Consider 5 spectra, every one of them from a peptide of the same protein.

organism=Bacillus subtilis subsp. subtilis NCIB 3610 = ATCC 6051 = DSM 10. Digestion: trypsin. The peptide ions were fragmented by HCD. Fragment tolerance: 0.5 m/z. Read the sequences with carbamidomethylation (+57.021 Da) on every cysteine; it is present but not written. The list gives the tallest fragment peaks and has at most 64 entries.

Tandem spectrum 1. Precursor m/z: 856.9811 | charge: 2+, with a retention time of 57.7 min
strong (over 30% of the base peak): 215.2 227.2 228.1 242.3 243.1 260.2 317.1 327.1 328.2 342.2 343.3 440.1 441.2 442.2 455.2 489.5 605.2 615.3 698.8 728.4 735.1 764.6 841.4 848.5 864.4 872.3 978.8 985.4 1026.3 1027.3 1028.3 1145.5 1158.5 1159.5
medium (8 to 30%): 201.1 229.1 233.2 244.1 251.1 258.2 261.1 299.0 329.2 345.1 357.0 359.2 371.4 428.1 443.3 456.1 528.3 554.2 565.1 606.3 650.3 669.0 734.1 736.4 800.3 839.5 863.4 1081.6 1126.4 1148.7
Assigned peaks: 260.2 (y2), 299.0 (b3-H2O), 317.1 (b3), 359.2 (y3), 565.1 (b5), 605.2 (b6-NH3), 606.3 (b6-NH3 iso1), 615.3 (y6), 728.4 (y7), 735.1 (b7), 764.6 (y14^2+), 800.3 (y15^2+), 841.4 (y8), 872.3 (b8), 978.8 (y9), 985.4 (b9), 1081.6 (b10-NH3), 1148.7 (y11)
Top hit: NAMFTGIHILANAVLK
Reliability: 0.99

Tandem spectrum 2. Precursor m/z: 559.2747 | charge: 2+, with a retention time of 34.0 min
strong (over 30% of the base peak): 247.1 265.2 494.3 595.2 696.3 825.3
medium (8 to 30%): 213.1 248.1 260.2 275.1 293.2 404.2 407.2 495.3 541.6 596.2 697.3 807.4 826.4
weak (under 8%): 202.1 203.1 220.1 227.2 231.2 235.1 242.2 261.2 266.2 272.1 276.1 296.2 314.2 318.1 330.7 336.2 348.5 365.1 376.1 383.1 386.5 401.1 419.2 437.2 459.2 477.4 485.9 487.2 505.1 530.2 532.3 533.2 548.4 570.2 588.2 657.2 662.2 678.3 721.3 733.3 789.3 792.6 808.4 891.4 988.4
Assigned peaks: 242.2 (y2-H2O), 260.2 (y2), 265.2 (a2), 275.1 (b2-H2O), 293.2 (b2), 404.2 (b3-H2O), 407.2 (y3), 494.3 (y4), 495.3 (y4 iso1), 505.1 (b4-H2O), 595.2 (y5), 596.2 (y5 iso1), 678.3 (y6-H2O), 696.3 (y6), 697.3 (y6 iso1), 807.4 (y7-H2O), 825.3 (y7), 826.4 (y7 iso1), 988.4 (y8)
Top hit: EYETTSFLK
Reliability: 0.99

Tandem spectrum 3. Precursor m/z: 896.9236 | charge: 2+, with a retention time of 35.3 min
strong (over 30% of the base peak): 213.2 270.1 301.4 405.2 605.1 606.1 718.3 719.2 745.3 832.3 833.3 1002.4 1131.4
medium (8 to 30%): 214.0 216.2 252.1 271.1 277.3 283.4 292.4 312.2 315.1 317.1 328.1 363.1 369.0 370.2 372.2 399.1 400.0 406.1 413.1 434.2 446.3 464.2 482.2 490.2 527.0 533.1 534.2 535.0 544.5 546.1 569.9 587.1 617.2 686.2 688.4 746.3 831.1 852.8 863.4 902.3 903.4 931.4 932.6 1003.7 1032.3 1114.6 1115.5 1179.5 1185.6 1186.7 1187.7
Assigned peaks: 405.2 (y3), 406.1 (y3 iso1), 527.0 (b5-NH3), 534.2 (y4), 587.1 (a6 or y5-H2O), 605.1 (y5), 718.3 (y6), 745.3 (b7-NH3), 746.3 (b7-NH3 iso1), 831.1 (y7), 902.3 (y8)
Top hit: AQTNEAM[Oxidation]EALIAETER
Reliability: 0.99

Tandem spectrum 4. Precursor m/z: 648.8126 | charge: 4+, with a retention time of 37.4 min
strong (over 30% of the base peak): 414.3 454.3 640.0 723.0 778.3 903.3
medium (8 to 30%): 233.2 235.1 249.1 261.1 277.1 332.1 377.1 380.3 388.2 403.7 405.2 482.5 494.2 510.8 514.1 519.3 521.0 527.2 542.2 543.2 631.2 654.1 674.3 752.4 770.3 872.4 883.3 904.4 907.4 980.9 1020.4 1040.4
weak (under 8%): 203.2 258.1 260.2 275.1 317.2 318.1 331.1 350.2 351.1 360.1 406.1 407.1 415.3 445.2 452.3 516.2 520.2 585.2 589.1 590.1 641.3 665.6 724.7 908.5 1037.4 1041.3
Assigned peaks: 203.2 (b2), 332.1 (b3-H2O), 350.2 (b3), 403.7 (y6^2+), 445.2 (b4-H2O), 452.3 (y7^2+), 454.3 (b9^2+), 482.5 (y12^3+), 654.1 (y17^3+), 674.3 (y11^2+), 723.0 (y12^2+), 872.4 (y15^2+), 903.3 (y7), 904.4 (y7 iso1), 907.4 (b9), 908.5 (b9 iso1), 980.9 (y17^2+), 1020.4 (b10), 1040.4 (y8), 1041.3 (y8 iso1)
Top hit: TTM[Oxidation]LGLGCGLQPGLHHPHMTFDR
Reliability: 0.99

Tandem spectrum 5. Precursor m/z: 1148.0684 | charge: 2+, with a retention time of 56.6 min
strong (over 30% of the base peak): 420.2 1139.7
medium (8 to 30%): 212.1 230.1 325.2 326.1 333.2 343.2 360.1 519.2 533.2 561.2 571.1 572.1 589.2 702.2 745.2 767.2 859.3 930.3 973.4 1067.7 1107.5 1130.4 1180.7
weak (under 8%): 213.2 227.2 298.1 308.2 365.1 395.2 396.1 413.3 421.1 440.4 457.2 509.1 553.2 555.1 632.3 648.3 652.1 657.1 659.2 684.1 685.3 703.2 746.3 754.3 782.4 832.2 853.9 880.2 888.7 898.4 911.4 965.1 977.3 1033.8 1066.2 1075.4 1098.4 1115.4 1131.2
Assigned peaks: 212.1 (b2-H2O), 230.1 (b2), 325.2 (b3-H2O), 333.2 (y2), 343.2 (b3), 420.2 (y3), 421.1 (y3 iso1), 457.2 (b4-NH3), 519.2 (y4), 561.2 (a5), 571.1 (b5-H2O), 572.1 (b5-NH3), 589.2 (b5), 648.3 (y5), 659.2 (y11^2+), 702.2 (b6), 745.2 (y6), 746.3 (y6 iso1), 832.2 (b7-NH3), 853.9 (y14^2+), 859.3 (y7), 911.4 (y15^2+), 930.3 (y8), 1098.4 (b9-NH3), 1115.4 (b9), 1180.7 (y10)
Top hit: QTIMDIFEHLHANPEVSWK
Reliability: 0.99

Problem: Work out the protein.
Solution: Amidohydrolase AmhX (amhX, P54983).

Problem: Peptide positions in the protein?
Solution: QTIMDIFEHLHANPEVSWK (10-28), EYETTSFLK (29-37), AQTNEAMEALIAETER (245-260), TTMLGLGCGLQPGLHHPHMTFDR (331-353), NAMFTGIHILANAVLK (354-369).

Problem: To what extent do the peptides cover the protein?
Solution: Residue count: 83 covered of 383 total (22%).